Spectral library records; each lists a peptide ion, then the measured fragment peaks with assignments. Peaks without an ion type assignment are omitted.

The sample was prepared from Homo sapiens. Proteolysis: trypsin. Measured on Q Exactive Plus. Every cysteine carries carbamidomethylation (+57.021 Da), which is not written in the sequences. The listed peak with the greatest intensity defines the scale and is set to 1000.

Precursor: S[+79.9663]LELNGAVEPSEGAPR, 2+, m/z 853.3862
175.119: 90 = y1, 183.112: 151 = b2-H3PO4, 228.134: 54 = internal LN, 255.144: 47 = y2-NH3, 272.171: 141 = y2, 281.089: 156 = b2
312.154: 454 = b3-H3PO4, 400.229: 162 = y4, 410.130: 332 = b3, 425.238: 124 = b4-H3PO4, 539.282: 113 = b5-H3PO4, 596.300: 62 = b6-H3PO4
667.338: 69 = b7-H3PO4, 713.355: 1000 = y7, 824.384: 93 = y8-H2O, 842.398: 580 = y8, 941.465: 515 = y9, 1012.504: 186 = y10
1069.523: 521 = y11, 1166.545: 111 = y12-NH3, 1183.567: 517 = y12, 1296.648: 232 = y13
Probability correct: 0.90